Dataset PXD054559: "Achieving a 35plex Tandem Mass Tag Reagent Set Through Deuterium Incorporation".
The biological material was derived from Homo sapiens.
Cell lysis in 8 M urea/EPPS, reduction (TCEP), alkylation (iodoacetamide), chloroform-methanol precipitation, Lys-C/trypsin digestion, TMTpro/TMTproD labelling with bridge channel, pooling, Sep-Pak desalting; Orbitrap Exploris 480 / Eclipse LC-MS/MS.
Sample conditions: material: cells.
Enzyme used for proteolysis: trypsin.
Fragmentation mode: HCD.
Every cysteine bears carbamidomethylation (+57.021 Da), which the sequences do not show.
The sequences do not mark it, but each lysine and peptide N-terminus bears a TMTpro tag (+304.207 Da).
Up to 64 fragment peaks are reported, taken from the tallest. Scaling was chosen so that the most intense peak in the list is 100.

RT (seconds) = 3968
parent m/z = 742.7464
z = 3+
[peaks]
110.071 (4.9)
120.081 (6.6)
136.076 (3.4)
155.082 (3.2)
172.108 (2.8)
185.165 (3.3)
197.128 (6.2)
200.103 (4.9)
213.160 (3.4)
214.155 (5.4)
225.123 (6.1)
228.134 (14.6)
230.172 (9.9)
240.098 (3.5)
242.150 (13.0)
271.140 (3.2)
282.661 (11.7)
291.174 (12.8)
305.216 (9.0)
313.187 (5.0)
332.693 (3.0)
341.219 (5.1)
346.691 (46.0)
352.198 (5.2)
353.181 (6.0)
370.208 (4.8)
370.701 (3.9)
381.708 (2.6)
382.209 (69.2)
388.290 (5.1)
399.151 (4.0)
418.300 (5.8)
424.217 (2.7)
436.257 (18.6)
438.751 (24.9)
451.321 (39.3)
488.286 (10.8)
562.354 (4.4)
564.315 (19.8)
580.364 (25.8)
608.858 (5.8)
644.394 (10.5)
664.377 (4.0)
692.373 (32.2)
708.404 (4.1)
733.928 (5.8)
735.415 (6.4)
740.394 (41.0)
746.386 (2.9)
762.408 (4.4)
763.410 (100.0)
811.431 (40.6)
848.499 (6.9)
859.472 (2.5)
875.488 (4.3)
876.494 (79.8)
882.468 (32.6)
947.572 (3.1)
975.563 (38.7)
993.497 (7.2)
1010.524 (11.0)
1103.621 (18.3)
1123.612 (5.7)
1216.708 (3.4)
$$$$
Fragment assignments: internal QA-CO = 172.108, internal LV-CO = 185.165, internal QA = 200.103, internal LV = 213.160, internal QL-CO = 214.155, internal VQ = 228.134, internal QL = 242.150, internal QAA = 271.140, intact tag = 305.216, internal QAL = 313.187, internal LVQ = 341.219, internal QLQ = 370.208, y3²⁺ = 370.701, b1 = 436.257, y1 = 451.321, y2-H2O = 562.354, b2 = 564.315, y2 = 580.364, a3 = 664.377, b3 = 692.373, a4 = 735.415, y3 = 740.394, b4-NH3 = 746.386, b4 = 763.410, y4 = 811.431, a5 = 848.499, b5-NH3 = 859.472, b5 = 876.494, y5 = 882.468, a6 = 947.572, b6 = 975.563, y6-NH3 = 993.497, y6 = 1010.524, b7 = 1103.621, y7 = 1123.612, b8 = 1216.708
Top candidate: MQQALVQLQAACEK
Probability: 0.99
Chemical formula: C83[13C]14H166N22[15N]4O28S2
Calculated monoisotopic mass: 2225.2157 Da
Matched intensity: 68%
Cleavages seen: 13 of 13
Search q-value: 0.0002
Neutral mass: 2225.217 Da
Residues whose order the peaks leave open: none